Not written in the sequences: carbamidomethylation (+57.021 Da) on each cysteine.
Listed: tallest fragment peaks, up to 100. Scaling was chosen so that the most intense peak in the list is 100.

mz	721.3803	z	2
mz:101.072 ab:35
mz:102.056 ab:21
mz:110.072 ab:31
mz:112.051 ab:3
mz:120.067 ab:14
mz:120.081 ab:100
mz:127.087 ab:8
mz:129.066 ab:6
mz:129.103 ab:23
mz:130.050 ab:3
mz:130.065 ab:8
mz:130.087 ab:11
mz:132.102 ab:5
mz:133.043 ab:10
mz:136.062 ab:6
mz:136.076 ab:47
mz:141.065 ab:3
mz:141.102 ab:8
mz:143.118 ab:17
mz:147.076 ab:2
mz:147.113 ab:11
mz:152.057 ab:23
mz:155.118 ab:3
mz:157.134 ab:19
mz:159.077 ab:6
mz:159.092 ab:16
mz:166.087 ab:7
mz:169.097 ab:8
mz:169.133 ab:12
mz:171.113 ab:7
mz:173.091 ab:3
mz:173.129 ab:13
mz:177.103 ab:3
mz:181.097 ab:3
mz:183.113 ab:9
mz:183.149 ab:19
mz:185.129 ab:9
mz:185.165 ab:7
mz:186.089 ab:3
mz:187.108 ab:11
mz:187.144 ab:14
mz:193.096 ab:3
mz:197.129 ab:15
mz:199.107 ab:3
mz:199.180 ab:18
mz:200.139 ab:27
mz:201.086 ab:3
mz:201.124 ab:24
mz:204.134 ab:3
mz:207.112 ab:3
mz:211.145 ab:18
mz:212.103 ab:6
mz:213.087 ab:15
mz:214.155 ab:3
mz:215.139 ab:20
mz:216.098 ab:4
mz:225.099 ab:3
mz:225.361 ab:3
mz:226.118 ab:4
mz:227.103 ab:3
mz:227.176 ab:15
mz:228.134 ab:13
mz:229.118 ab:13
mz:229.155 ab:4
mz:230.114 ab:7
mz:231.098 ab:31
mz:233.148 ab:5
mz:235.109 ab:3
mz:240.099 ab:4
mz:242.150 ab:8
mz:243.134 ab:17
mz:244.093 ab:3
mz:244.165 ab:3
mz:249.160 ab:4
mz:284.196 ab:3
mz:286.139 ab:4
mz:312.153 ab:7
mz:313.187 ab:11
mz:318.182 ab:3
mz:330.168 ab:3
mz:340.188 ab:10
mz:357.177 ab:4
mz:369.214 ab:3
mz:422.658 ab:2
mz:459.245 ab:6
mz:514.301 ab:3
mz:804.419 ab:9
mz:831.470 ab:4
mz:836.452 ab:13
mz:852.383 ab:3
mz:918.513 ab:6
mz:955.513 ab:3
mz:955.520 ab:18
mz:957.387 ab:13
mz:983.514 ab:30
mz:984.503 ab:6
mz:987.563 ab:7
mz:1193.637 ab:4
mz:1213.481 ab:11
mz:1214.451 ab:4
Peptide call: ALQLLHCFPLET - 0.95
Modified residues: only the fixed ones; Formula: C66H104N16O18S; Theoretical neutral mass: 1440.7435 Da; Error: +1.8 ppm; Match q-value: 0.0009; Source protein: Ubiquitin-like modifier-activating enzyme 6 (Uba6, Q8C7R4); Organism: Mus musculus; Residues whose order the peaks leave open: A1-L2, L4-C7, P9-L10
Fragment matches: 101.072 imm. Q, 102.056 y1-H2O, 110.072 imm. H, 120.067 y1, 120.081 imm. F, 133.043 imm. C(cam), 157.134 a2, 185.129 b2, 231.098 y2-H2O, 313.187 b3, 340.188 int. PLE, 459.245 y4, 836.452 b7, 955.520 a8, 983.514 b8, 1193.637 b10

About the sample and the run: The origin of the sample is Mus musculus. Recorded for this sample: strain: NOD; material: pancreatic islets. Digest: trypsin. Acquired on timsTOF. The peak lists were processed by MaxQuant, which moves fragments of known charge to their 1+ m/z.